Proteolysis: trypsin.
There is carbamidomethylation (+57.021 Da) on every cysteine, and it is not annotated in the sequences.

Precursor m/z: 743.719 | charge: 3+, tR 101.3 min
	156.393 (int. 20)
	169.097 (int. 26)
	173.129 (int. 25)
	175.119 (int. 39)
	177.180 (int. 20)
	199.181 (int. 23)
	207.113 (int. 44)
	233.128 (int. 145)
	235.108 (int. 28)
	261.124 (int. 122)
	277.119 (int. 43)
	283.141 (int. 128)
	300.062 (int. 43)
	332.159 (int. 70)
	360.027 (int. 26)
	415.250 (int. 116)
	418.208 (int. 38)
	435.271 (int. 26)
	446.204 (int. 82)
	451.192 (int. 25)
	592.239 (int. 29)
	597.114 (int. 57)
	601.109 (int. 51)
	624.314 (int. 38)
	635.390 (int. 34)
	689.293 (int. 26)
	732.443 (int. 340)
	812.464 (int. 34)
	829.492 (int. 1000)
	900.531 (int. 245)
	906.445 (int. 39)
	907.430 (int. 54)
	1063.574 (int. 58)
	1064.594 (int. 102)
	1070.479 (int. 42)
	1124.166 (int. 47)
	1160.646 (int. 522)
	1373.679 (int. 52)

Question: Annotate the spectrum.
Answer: {"175.12": "y1 +R", "435.27": "y3 +LF", "635.39": "y5 +TV", "732.44": "y6 +P", "829.49": "y7 +P", "415.25": "y7++", "900.53": "y8 +A", "1160.65": "y10 +PY", "906.45": "b8", "812.46": "y7-NH3", "173.13": "a2", "169.10": "int(PA)", "207.11": "int(SF-CO)", "233.13": "int(YP-CO)", "235.11": "int(SF)", "261.12": "int(YP)", "277.12": "int(FE)", "283.14": "int(PAN)", "332.16": "int(PYA)", "446.20": "int(PANY)"}

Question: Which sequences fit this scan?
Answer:
1. LSFEFPANYPYAPPTVLFR: secure